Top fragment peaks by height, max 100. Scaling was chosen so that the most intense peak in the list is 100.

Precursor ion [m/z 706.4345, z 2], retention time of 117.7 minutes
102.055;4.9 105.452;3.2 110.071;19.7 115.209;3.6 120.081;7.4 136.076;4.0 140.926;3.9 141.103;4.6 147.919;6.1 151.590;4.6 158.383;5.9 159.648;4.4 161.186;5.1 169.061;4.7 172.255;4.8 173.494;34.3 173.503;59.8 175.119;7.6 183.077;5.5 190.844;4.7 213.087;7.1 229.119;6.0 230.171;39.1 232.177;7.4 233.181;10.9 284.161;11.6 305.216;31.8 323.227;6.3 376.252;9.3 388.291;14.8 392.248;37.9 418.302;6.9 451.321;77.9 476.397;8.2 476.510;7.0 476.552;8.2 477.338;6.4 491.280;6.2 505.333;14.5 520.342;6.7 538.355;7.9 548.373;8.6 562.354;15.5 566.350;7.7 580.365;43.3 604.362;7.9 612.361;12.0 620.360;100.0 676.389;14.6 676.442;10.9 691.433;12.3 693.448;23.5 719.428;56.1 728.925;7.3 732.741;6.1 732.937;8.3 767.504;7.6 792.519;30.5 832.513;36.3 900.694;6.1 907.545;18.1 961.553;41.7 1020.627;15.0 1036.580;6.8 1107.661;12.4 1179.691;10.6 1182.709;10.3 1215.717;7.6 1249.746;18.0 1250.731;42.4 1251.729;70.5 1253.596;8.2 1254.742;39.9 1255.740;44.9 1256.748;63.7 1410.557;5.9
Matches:
1. [+304.2071]-SIDVIEK[+304.2071] [more likely than not]
2. [+304.2071]-SIDVLEK[+304.2071] [less likely]
Peak identities for the leading candidate: 102.055 = imm(E), 305.216 = whole tag, 392.248 = b1, 451.321 = y1, 477.338 = a2, 505.333 = b2, 562.354 = y2-H2O, 580.365 = y2, 620.360 = b3, 691.433 = a4, 693.448 = y3, 719.428 = b4, 792.519 = y4, 832.513 = b5, 907.545 = y5, 961.553 = b6, 1020.627 = y6

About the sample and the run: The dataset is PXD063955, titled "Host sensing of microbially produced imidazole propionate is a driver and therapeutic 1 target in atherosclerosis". Organism of origin: Mus musculus. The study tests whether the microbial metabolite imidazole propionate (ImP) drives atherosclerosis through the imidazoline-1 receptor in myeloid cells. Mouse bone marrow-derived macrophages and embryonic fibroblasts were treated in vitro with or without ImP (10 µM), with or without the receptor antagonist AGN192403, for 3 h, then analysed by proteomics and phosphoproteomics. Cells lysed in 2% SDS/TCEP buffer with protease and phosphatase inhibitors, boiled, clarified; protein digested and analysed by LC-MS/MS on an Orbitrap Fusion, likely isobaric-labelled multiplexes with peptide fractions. The proteins were cleaved with trypsin. Recorded with HCD fragmentation (instrument: Orbitrap Fusion).